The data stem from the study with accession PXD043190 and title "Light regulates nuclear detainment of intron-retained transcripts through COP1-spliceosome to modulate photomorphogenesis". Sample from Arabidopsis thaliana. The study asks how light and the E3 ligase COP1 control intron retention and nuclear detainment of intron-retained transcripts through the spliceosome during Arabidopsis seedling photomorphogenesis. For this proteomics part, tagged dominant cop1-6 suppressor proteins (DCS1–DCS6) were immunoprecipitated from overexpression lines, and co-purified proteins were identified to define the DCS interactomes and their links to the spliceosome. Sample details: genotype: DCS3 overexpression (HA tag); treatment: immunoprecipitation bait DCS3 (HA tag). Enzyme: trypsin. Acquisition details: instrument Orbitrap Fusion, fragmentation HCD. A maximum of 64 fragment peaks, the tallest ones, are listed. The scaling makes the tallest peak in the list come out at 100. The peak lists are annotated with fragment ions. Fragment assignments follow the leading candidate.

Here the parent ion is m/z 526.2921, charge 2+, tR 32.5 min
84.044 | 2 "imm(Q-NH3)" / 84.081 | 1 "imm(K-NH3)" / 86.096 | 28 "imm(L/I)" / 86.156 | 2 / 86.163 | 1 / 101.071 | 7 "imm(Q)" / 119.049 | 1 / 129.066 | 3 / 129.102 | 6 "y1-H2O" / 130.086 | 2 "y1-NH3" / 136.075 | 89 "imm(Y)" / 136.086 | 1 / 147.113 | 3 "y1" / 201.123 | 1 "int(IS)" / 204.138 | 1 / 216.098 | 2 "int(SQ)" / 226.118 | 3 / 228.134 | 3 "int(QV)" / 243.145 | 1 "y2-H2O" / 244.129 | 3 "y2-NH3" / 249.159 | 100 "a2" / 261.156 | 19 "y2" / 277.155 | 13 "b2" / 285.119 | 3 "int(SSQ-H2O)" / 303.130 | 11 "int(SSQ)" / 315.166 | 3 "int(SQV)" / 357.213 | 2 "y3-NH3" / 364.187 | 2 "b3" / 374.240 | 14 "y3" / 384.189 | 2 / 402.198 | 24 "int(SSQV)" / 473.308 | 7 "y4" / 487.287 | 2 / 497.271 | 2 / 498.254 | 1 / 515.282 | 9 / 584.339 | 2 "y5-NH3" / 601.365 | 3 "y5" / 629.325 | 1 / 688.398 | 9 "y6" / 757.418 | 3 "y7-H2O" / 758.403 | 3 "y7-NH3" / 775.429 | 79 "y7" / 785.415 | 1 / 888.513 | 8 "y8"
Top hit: YISSQVINK
Posterior probability: 99%
Modified residues: none | Formula: C47H78N12O15 | Theoretical neutral mass: 1050.5710 Da | Precursor error: -1.2 ppm | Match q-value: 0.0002 | Protein match: DExH-box ATP-dependent RNA helicase DExH12 (BRR2A, Q9SYP1) | Protein's organism: Arabidopsis thaliana | Residues whose order the peaks leave open: none